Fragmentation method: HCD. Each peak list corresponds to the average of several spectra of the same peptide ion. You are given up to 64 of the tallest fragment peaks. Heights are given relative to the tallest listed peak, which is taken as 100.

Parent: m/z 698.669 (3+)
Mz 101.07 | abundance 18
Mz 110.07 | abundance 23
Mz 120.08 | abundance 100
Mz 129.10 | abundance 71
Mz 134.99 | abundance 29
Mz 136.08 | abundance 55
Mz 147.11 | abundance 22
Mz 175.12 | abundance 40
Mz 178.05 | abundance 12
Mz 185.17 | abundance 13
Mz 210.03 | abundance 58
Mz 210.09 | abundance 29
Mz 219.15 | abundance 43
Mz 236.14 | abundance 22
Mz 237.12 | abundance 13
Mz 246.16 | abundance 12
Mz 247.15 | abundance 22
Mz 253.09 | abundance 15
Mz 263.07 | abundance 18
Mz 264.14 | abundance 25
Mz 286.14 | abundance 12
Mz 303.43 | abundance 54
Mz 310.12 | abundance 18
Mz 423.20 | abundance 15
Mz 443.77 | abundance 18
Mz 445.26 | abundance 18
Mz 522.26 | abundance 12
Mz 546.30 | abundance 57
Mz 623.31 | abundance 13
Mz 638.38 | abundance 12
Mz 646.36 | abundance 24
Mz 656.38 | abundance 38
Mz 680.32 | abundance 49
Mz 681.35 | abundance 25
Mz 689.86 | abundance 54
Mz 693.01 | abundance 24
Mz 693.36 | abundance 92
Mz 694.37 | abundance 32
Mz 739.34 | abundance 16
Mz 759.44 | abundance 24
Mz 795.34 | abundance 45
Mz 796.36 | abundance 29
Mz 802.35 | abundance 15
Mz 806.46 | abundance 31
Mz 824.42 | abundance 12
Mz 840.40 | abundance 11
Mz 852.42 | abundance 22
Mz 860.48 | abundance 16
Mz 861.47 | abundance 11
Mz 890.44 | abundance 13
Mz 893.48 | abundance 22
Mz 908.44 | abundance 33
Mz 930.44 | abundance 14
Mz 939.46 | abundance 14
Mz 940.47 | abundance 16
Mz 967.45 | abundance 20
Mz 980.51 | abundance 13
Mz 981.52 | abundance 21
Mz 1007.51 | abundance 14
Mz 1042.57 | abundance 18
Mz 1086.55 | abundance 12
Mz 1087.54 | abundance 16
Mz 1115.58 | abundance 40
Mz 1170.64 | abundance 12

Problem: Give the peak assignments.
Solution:
175.12,y1+
246.16,y2+
445.26,y4+
546.30,y5+
693.36,y6+
806.46,y7+
893.48,y8+
980.51,y9+
253.09,b2+
310.12,b3+
423.20,b4+
739.34,b8+
852.42,b9+
967.45,b10+
824.42,a9+
939.46,a10+
286.14,int GID
101.07,imm(Q)
110.07,imm(H)
120.08,imm(F)
694.37,y6+ iso1
940.47,a10+ iso1

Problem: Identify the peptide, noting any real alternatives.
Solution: DHGITGTGIDM[Oxidation]SSLFTAQAR
Confidence in the match: 99%

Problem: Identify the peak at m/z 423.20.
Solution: The peak at m/z 423.20 is the ion b4+, which here means the first 4 residues (DHGI), charge 1+.

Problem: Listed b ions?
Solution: b2, b3, b4, b8, b9 and b10.